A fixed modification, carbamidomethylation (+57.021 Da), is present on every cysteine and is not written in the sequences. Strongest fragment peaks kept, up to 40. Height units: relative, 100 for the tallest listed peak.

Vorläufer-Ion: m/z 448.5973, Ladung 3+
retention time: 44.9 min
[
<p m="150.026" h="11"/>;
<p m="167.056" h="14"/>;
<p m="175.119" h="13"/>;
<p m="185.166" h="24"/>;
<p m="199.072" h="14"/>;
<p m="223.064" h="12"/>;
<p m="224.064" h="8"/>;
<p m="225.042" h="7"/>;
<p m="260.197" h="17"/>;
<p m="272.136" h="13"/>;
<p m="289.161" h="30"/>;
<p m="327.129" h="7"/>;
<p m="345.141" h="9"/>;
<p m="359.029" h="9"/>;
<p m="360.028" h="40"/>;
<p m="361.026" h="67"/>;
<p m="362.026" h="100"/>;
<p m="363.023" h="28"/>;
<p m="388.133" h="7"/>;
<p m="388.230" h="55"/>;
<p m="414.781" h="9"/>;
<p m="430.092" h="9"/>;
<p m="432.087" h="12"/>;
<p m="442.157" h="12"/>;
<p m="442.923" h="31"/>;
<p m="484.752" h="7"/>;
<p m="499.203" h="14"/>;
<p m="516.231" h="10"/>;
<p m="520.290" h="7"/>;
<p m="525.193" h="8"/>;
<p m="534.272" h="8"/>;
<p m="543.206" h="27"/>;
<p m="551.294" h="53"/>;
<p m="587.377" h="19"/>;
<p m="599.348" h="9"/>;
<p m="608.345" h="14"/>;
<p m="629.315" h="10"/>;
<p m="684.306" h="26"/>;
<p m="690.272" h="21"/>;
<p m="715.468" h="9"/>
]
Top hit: KEEEIKEVVLK
Confidence: 0.99
Elemental formula: C60H106N14O20; Calculated mass: 1342.7708 Da; Bonds covered: 5 of 10; Source protein: Probable 6-oxopurine nucleoside phosphorylase (aq_568, O66839); Taxon: Aquifex aeolicus; Neutral mass: 1342.770 Da
Peak assignments:
260.197,y2+
414.781,y7++
442.923,p-NH3+++
484.752,b8-NH3++
499.203,b4-NH3+
516.231,b4+
587.377,y5+
608.345,y10++
629.315,b5+
715.468,y6+

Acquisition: Sampled organism(s): Aquifex aeolicus. Recorded for this sample: strain: VF5; material: cells; medium: SME mineral medium with H2/CO2 and thiosulfate; time: late exponential phase; extract: soluble fraction. Digestion enzyme: trypsin. Instrument = Q Exactive; fragmentation = HCD.